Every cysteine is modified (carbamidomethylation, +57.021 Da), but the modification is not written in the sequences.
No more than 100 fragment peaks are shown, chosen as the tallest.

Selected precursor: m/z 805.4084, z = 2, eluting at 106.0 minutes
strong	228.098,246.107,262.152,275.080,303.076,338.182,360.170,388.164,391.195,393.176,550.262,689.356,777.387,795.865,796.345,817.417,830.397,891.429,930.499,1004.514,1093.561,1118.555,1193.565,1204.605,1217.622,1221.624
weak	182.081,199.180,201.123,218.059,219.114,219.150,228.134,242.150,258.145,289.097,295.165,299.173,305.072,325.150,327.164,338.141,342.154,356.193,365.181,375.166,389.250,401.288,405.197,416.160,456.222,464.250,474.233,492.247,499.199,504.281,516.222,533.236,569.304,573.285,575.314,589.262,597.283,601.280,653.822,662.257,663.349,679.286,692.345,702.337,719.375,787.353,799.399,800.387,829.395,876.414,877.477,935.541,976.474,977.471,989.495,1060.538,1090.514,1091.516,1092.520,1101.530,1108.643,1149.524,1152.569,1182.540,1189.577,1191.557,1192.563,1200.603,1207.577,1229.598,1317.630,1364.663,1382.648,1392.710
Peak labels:
- y2, 338.182
- y4, 550.262
- y5, 663.349
- y6, 777.387
- y7, 891.429
- y8, 1004.514
- y9, 1118.555
- y10, 1217.622
- b3, 246.107
- b4, 393.176
- b5, 492.247
- b7, 719.375
- b10, 1060.538
- y4-NH3, 533.236
- y9-NH3, 1101.530
- y10-NH3, 1200.603
- b3-H2O, 228.098
- b4-H2O, 375.166
- b5-H2O, 474.233
- b6-NH3, 589.262
- b7-NH3, 702.337
- a4, 365.181
- a5, 464.250
- internal-NLNN, 456.222
Likeliest peptide: SSAFVNLNNIPDYR - secure
Formula: C71H108N20O23; Residues whose order the peaks leave open: S1-A3, P11-D12, Y13-R14

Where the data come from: The sample derives from Homo sapiens. Conditions of this sample: run type: fraction series; material: cell lysate tryptic digest; method: 2D SCX-RP UHPLC-MS/MS, long gradients; fraction: SCX 20 mM salt step. Fragmentation | HCD.